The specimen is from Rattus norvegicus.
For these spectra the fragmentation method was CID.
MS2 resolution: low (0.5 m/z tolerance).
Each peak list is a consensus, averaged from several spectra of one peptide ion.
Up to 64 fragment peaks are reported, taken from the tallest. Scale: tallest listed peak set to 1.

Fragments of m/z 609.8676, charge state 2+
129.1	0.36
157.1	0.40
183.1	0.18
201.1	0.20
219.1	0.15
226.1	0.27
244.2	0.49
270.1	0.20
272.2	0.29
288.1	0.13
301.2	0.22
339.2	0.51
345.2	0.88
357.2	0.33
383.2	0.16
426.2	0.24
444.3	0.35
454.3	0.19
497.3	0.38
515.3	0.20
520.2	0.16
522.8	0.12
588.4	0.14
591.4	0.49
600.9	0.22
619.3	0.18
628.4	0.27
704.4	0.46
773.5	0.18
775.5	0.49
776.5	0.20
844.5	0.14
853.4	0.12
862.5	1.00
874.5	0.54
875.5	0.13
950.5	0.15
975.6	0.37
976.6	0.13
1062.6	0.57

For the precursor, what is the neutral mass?
1217.721 Da, where the mass equals 2 times (m/z − 1.00728).

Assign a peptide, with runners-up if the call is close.
KPMSALALFIK - 0.99

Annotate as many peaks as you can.
129.1	y1-H2O
226.1	b2
339.2	b3-H2O
357.2	b3
426.2	b4-H2O
444.3	b4
497.3	y9^2+ or b5-H2O
515.3	b5
520.2	y4
591.4	y5
600.9	prec-H2O^2+
628.4	b6
704.4	y6
775.5	y7
776.5	y7 iso1
844.5	y8-H2O
862.5	y8

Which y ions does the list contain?
y4, y5, y6, y7 and y8.